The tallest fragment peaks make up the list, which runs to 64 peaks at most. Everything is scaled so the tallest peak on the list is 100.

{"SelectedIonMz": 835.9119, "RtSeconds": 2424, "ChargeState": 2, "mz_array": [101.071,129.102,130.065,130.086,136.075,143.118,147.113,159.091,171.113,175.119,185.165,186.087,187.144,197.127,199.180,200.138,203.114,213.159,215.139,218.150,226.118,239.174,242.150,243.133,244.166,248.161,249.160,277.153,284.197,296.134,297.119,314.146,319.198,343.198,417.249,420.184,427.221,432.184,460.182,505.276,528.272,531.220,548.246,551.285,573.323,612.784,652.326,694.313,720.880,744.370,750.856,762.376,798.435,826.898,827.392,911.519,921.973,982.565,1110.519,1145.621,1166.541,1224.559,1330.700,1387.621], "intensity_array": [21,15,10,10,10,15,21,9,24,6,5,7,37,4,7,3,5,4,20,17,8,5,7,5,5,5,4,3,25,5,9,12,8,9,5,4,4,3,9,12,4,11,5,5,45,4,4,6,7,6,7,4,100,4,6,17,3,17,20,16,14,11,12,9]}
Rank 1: AVIYNPATQADWTAK with a sodium ion in place of a proton (+21.982 Da); the site is not settled, probable
Protein match: Myosin-10 (MYH10, P35580)
Position in protein: 19-33
Species: Homo sapiens
Peak identities: 101.071 (Imm-Q), 129.102 (y1-H2O), 130.086 (y1-NH3), 136.075 (Imm-Y), 143.118 (a2), 147.113 (y1), 159.091 (Imm-W), 171.113 (b2), 200.138 (y2-H2O), 218.150 (y2), 284.197 (b3), 319.198 (y3), 505.276 (y4), 612.784 (y11²⁺), 694.313 (y12²⁺), 750.856 (y13²⁺), 826.898 (p-H2O²⁺), 827.392 (p-NH3²⁺), 1110.519 (y10), 1166.541 (b11), 1224.559 (y11), 1387.621 (y12)

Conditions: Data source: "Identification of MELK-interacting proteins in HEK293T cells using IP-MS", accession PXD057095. Biological source: Homo sapiens. Experimental condition: strain: HEK293T; material: cell lysate; extract: anti-FLAG immunoprecipitate, 3×FLAG peptide eluate; time: 48 h after transfection. Enzymatic digestion was performed using trypsin. Fragmentation by HCD; spectra measured on Q Exactive HF.